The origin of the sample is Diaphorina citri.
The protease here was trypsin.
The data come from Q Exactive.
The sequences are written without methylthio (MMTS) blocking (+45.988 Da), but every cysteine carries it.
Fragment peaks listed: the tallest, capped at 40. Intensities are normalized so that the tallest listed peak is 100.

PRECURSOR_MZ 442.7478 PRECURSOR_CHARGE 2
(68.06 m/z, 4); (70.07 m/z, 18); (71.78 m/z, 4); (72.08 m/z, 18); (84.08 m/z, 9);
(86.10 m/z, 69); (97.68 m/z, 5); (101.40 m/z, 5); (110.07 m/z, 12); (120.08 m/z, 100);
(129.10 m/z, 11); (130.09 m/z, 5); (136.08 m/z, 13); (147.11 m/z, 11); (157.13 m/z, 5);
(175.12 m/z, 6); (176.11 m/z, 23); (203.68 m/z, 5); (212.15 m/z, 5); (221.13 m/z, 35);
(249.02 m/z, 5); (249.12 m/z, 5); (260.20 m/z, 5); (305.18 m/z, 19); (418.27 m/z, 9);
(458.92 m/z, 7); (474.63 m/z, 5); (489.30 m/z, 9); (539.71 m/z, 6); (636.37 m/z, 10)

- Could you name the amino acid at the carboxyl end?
  K, that is, lysine.

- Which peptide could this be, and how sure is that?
  * FTFAISAK (confidence 0.99)

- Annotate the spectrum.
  {"imm K-17": 84.08, "imm L/I": 86.10, "imm F": 120.08, "y1-18": 129.10, "y1-17": 130.09, "y1": 147.11, "a2": 221.13, "b2": 249.12, "y3": 305.18, "y4": 418.27, "y5": 489.30, "y6": 636.37}

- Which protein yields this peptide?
  protein disulfide-isomerase (LOC103509307, A0A3Q0IYI0), residues 210 to 217; it is shared, with other genes numbering 1.